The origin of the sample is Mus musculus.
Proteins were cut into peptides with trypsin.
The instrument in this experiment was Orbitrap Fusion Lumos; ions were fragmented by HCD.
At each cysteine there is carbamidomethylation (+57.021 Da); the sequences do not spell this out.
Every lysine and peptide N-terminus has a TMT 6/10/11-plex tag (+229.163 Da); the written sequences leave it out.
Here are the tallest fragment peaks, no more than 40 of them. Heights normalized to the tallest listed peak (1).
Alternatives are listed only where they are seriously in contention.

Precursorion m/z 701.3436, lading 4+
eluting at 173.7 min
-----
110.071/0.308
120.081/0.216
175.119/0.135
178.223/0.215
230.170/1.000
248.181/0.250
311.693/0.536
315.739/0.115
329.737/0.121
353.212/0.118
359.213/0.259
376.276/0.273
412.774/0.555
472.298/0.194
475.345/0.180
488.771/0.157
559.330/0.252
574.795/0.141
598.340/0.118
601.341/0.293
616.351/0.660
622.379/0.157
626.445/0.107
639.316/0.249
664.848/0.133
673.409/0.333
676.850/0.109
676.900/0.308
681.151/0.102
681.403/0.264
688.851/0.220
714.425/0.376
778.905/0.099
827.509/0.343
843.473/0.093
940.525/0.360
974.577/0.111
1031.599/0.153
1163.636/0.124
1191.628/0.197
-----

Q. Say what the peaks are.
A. y1 at 175.119 | y5 at 622.379 | y5^2 at 311.693 | b1 at 359.213 | b2 at 472.298 | b3 at 601.341 | b4 at 714.425 | b5 at 827.509 | b6 at 974.577 | b7 at 1031.599 | b8 at 1191.628 | b9^2 at 664.848 | b11^2 at 778.905 | y6-H3PO4^2 at 353.212 | y9-H3PO4^2 at 488.771 | y11-H3PO4^2 at 574.795 | y12-H3PO4^2 at 639.316 | y13-H3PO4^2 at 688.851 | a8 at 1163.636 | precursor-H3PO4^4 at 676.850 | H immonium at 110.071 | F immonium at 120.081 | whole tag at 230.170

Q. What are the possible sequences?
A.
- ELELLFGCHVEGDAAET(ph)PPRPR [99%]

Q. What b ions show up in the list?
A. b1, b2, b3, b4, b5, b6, b7, b8, b9 and b11.